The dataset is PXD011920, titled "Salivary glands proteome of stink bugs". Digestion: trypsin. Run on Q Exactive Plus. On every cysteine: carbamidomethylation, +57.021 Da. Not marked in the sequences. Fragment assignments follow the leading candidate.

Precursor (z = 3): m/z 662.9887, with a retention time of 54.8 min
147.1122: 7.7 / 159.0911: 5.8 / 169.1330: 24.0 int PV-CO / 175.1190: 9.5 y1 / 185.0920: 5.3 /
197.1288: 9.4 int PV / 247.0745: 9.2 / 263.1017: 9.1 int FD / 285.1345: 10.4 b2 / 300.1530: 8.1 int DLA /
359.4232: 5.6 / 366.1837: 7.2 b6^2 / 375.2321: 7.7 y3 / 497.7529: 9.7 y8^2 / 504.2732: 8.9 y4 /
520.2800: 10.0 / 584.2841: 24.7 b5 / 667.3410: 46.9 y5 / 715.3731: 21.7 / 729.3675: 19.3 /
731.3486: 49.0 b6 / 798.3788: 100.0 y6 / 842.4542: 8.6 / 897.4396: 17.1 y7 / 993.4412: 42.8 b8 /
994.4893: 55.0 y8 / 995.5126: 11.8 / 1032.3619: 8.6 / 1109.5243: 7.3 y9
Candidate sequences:
- FHDLAFFDPVMYESLR (prob. 99%)
Chemical formula: C94H131N21O25S
Explained intensity: 80%
Measured neutral mass: 1985.944 Da
Residues whose order the peaks leave open: F1-H2, D3-A5, S14-L15